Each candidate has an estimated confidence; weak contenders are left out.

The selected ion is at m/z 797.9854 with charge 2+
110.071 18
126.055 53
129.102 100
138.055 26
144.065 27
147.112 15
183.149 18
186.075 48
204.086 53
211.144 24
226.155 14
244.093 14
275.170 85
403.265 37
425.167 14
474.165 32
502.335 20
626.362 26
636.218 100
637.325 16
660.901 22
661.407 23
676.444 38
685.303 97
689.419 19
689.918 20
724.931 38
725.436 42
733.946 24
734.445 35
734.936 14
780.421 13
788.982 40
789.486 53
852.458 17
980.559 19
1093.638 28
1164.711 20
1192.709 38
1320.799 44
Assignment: AGDLLRPEKIVKGAK 0.99
Molecular formula: C71H127N21O20; Calculated monoisotopic mass: 1593.9566 Da; Error: -0.2 ppm; Share of listed intensity explained: 59%; Backbone bonds with an ion: 10 of 14; Source protein: Uncharacterized protein LOC108252177 (LOC108252177, A0A3Q0IUW8); Taxon: Diaphorina citri; Neutral mass: 1593.956 Da; Order not fixed by the main ion series: A1-G2, L4-R6, P7-E8
Explained peaks: y1-H2O (129.102) | y1 (147.112) | b3 (244.093) | y3 (275.170) | y4 (403.265) | y5 (502.335) | b6 (626.362) | b12 2+ (660.901) | b12 2+ isotope (661.407) | y12 2+ (676.444) | b13 2+ (689.419) | b13 2+ isotope (689.918) | b14 2+ (724.931) | y13-NH3 2+ (725.436) | y13 2+ (733.946) | y13 2+ isotope (734.445) | parent-H2O 2+ (788.982) | parent-NH3 2+ (789.486) | b8 (852.458) | b9 (980.559) | b10 (1093.638) | a11 (1164.711) | b11 (1192.709) | b12 (1320.799)

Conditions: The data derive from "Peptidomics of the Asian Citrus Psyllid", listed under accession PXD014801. Sampled organism(s): Diaphorina citri. Which protease was used? None; the peptides were measured undigested. The experiment used Orbitrap Fusion Lumos as its mass spectrometer.